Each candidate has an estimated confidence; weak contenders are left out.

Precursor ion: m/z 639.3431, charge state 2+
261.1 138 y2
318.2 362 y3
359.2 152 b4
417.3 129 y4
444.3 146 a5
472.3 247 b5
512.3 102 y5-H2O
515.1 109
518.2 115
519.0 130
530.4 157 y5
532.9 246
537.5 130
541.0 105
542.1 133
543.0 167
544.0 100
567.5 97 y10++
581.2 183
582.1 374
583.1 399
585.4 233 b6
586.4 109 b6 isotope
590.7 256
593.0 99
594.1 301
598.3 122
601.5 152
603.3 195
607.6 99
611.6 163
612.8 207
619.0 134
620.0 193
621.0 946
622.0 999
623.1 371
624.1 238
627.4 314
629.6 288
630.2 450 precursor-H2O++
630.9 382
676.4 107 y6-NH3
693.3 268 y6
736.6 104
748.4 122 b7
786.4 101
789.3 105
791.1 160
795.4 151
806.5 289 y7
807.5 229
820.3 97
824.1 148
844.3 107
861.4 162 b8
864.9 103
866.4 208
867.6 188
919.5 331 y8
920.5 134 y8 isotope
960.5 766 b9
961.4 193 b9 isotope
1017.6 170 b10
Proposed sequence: GSDVIIM[Dioxidation]LVGNK
Reliability: 90%
Modified residues: dioxidation on M7 | Elemental formula: C54H96N14O19S | Monoisotopic mass: 1276.6697 Da | Mass error: +1.5 ppm | Intensity explained: 34% | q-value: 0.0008 | Precursor neutral mass: 1276.672 Da | Stretches of unproven order: G1-S2, D3-V4, N11-K12

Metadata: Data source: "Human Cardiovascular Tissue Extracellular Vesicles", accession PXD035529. Sample details: organism: Homo sapiens; material: carotid artery tissue extracellular vesicles. Protease for the digest: trypsin. Fragmentation was carried out by CID, with Orbitrap Fusion Lumos as the instrument. The fragment scans are low resolution (about ±0.5 m/z).